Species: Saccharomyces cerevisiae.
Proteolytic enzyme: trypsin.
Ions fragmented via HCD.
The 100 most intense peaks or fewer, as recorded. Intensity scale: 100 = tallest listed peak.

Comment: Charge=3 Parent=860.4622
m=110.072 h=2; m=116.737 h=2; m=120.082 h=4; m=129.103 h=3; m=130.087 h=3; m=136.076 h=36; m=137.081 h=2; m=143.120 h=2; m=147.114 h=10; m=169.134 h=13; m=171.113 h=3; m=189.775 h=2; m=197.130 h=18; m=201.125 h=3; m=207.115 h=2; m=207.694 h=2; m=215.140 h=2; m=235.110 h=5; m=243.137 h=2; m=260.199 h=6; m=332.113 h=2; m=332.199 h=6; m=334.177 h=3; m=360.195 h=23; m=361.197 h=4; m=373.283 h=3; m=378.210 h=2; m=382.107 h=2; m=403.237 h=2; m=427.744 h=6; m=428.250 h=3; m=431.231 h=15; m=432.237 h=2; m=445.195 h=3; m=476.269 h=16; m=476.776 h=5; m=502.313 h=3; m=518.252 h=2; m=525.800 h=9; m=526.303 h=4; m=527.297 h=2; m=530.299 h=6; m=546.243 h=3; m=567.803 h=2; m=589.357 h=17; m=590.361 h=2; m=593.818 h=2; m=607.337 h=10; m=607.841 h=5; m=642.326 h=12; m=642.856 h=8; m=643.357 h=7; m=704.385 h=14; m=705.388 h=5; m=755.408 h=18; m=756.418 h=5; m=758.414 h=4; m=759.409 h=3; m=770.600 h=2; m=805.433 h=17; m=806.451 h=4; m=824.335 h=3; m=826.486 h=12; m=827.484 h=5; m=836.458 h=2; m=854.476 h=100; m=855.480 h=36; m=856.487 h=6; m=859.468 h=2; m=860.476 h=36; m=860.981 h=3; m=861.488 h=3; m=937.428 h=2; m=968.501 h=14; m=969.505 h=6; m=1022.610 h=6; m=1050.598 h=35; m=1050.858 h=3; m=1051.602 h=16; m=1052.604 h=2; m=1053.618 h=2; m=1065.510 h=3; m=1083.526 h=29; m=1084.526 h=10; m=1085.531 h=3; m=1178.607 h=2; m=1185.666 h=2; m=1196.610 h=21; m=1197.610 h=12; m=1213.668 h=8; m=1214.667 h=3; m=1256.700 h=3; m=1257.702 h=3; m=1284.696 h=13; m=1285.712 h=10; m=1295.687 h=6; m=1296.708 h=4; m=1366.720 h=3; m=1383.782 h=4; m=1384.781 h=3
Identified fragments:
147.114  y1 +K
260.199  y2 +I
373.283  y3 +I
589.357  y5 +SE
704.385  y6 +N(deam)
805.433  y7 +T
968.501  y8 +Y
1083.526  y9 +D
1196.610  y10 +L
1295.687  y11 +V
1366.720  y12 +A
527.297  b4
642.326  b5 +D
755.408  b6 +L
378.210  b6²⁺
854.476  b7 +V
427.744  b7²⁺
476.269  b8²⁺ +P
1050.598  b9 +V
525.800  b9²⁺
1213.668  b10 +Y
607.337  b10²⁺
1284.696  b11 +A
642.856  b11²⁺
1383.782  b12 +V
806.451  b14²⁺ +LD
129.103  y1-H2O
130.087  y1-NH3
1065.510  y9-H2O
1178.607  y10-H2O
836.458  b7-H2O
826.486  a7
1022.610  a9
1185.666  a10
1256.700  a11
143.120  int AV-CO
169.134  int VP-CO
171.113  int AV
197.130  int VP
207.115  int YA-CO
215.140  int IE-CO
235.110  int YA
243.137  int IE
332.113  int N(deam)SE
334.177  int VYA
360.195  int PVY
431.231  int PVYA
445.195  int N(deam)SEI
530.299  int PVYAV
136.076  imm(Y)
137.081  imm(Y) 13C
361.197  int PVY 13C
428.250  b7²⁺ 13C
432.237  int PVYA 13C
476.776  b8²⁺ 13C
526.303  b9²⁺ 13C
590.361  y5 13C
607.841  b10²⁺ 13C
643.357  b11²⁺ 13C
705.388  y6 13C
827.484  a7 13C
855.480  b7 13C
856.487  b7 13C2
969.505  y8 13C
1051.602  b9 13C
1052.604  b9 13C2
1084.526  y9 13C
1085.531  y9 13C2
1197.610  y10 13C
1214.667  b10 13C
1257.702  a11 13C
1384.781  b12 13C
Ranked matches:
1. RQIEDLVPVYAVLDYTN(deam)SEIIK (confidence 99%)
PTMs: deamidation on N17
Chemical formula: C117H187N27O38
Mass error: +4.5 ppm
Explained intensity: 86%
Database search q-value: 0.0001
Organism: Saccharomyces cerevisiae
Residues the ladder does not order: R1-E4, S18-E19